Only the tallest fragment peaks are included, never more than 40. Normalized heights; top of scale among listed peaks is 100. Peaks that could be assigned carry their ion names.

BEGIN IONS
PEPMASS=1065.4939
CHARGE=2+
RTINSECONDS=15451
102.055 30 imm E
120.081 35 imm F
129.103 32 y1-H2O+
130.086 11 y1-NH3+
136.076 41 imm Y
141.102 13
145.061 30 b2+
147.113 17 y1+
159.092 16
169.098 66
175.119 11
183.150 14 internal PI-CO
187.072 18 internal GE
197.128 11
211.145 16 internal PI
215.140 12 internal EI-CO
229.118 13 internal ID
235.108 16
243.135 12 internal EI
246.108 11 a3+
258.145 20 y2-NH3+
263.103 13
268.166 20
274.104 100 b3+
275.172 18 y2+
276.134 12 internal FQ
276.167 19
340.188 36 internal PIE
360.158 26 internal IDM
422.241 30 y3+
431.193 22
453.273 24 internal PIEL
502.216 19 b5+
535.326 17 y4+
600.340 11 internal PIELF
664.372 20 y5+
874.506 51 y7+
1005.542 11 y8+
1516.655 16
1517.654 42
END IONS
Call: SGEIDMTYNNMPIELFQK, secure, 99%
Modified residues: none
Calculated mass: 2128.9809 Da
Mass error: -3.6 ppm
Matched intensity: 72%
Residues whose order the peaks leave open: S1-G2, I4-D5, M6-N10, P12-I13

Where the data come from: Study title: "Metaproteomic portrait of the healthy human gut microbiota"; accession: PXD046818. Conditions of this sample: organism: human gut metagenome; material: feces; clinical group: healthy. The digest was prepared with trypsin. The fragmentation method was HCD, and the measurements were made on orbitrap.